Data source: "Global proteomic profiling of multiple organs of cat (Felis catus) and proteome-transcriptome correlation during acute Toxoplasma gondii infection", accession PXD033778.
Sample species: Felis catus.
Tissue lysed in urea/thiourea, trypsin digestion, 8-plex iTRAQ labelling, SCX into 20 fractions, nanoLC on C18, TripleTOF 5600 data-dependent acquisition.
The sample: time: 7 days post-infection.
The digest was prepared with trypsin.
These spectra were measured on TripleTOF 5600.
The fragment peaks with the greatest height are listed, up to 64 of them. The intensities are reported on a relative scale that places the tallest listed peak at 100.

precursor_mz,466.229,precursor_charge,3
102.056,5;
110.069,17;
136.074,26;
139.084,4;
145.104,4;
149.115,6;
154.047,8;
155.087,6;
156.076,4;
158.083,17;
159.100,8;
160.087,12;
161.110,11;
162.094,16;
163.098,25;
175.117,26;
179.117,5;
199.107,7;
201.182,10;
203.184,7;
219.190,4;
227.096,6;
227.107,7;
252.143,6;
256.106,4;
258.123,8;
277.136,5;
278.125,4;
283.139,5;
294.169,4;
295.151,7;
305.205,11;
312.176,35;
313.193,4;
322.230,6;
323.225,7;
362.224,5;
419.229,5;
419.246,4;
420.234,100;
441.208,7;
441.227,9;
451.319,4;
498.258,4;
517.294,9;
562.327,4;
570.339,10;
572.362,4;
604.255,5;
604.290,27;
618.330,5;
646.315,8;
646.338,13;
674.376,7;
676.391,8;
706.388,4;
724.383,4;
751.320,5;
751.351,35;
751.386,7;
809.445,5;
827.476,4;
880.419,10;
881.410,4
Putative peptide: (itraq8)-DPEFYEHR (prob. 99%)
PTMs: an iTRAQ 8-plex tag on the N-terminus
Chemical formula: C56[13C]7H89N16[15N]O19
Calculated mass: 1395.6726 Da
Source protein: 3'-phosphoadenosine 5'-phosphosulfate synthase 2 (PAPSS2, A0ABI7WD07)
Protein's organism: Felis catus
Precursor neutral mass: 1395.665 Da
Order not fixed by the main ion series: none
Peaks accounted for:
- y1, 175.117
- y2, 312.176
- y3, 441.227
- y4, 604.290
- y5, 751.351
- b1, 420.234
- b2, 517.294
- b3, 646.338
- y2-18, 294.169
- y2-17, 295.151
- a3, 618.330
- imm E, 102.056
- imm H, 110.069
- imm Y, 136.074